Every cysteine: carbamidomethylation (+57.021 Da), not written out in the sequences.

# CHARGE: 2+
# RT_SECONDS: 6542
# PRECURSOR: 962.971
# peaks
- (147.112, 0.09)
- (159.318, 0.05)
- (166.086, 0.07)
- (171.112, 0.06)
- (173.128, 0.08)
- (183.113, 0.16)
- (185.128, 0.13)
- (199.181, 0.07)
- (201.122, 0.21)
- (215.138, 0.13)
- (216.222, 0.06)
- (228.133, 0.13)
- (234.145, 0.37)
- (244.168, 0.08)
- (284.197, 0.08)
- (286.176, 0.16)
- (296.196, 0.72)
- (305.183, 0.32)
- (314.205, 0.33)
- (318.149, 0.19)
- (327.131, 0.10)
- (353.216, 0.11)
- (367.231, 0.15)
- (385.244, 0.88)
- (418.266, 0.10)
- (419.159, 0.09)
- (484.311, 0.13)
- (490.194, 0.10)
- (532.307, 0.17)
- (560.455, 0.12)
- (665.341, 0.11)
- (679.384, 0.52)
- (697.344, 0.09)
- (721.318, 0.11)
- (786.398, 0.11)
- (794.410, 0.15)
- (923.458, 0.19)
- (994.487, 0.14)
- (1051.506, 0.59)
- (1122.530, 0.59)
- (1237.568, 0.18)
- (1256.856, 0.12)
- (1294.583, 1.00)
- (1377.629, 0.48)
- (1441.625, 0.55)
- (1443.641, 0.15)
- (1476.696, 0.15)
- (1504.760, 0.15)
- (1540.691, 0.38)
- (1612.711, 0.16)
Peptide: VTIAVM[+15.9949]GDAGAEDFNLASK (99%)
Modified residues: oxidation on M6
Chemical formula: C82H133N21O30S
Calculated monoisotopic mass: 1923.9248 Da
Cleavages seen: 17 of 18
Taxon: Bdellovibrio bacteriovorus
Precursor neutral mass: 1923.927 Da
Order not shown by the fragments: V1-T2
Peaks accounted for:
147.112  y1
171.112  int(AV)
173.128  a2
183.113  b2-H2O
185.128  int(IA)
201.122  b2
215.138  int(TI)
228.133  int(NL)
234.145  y2
284.197  int(IAV)
286.176  int(TIA)
296.196  b3-H2O
305.183  y3
314.205  b3
318.149  int(AVM[+15.9949])
367.231  b4-H2O
385.244  b4
418.266  y4
419.159  int(VM[+15.9949]GD)
484.311  b5
532.307  y5
679.384  y6
721.318  y14 2+
794.410  y7
923.458  y8
994.487  y9
1051.506  y10
1122.530  y11
1237.568  y12
1294.583  y13
1377.629  y14-CH4SO
1441.625  y14
1476.696  y15-CH4SO
1540.691  y15

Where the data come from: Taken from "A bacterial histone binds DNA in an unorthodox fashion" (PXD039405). Conditions of this sample: organism: Bdellovibrio bacteriovorus; material: cells; extract: whole cell extract; method: Q Exactive, HCD, 120 min gradient. For digestion, trypsin was used. The data were collected using HCD fragmentation.